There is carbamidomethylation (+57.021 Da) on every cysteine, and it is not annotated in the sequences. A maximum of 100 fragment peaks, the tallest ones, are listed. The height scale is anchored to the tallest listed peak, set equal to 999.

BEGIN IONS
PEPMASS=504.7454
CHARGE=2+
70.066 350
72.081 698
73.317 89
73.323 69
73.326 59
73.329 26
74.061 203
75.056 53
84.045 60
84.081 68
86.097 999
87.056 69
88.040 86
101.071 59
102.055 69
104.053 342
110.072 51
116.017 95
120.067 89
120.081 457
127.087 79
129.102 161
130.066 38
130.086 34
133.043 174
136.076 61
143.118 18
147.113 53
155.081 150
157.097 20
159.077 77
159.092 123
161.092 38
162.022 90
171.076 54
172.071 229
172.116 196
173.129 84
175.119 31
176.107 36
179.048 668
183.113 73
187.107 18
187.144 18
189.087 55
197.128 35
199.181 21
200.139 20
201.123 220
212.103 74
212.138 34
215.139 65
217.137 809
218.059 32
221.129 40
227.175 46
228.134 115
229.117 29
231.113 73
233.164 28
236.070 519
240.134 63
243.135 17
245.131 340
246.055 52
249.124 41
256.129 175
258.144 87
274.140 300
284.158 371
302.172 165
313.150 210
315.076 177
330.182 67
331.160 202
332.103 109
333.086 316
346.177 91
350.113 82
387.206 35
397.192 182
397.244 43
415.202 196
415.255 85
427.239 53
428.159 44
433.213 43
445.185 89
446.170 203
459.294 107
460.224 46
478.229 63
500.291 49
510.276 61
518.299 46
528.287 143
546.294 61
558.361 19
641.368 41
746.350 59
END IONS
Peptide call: MLTSILNGC (confident)
Modified residues: only the fixed ones; Chemical formula: C41H73N11O14S2; Theoretical neutral mass: 1007.4780 Da; Intensity explained: 47%; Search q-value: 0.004; Protein's organism: Nematostella vectensis; Precursor neutral mass: 1007.476 Da; Termini: one end was not made by the enzyme; Order not fixed by the main ion series: M1-L2
Explained peaks: 179.048 y1, 236.070 y2, 350.113 y3, 245.131 b2, 346.177 b3, 433.213 b4, 546.294 b5, 218.059 y2-H2O, 332.103 y3-H2O, 333.086 y3-NH3, 445.185 y4-H2O, 446.170 y4-NH3, 746.350 y7-H2O, 415.202 b4-H2O, 528.287 b5-H2O, 641.368 b6-H2O, 217.137 a2, 518.299 a5, 284.158 internal LTS-H2O, 302.172 internal LTS, 415.255 internal LTSI, 74.061 immonium T, 86.097 immonium L/I, 87.056 immonium N, 104.053 immonium M, 133.043 immonium C(cam)

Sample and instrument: Taxonomy: Nematostella vectensis. Proteins were cut into peptides with trypsin. The peptides were measured on Q Exactive. Fragments with a clear isotope pattern were recalculated as singly charged ions.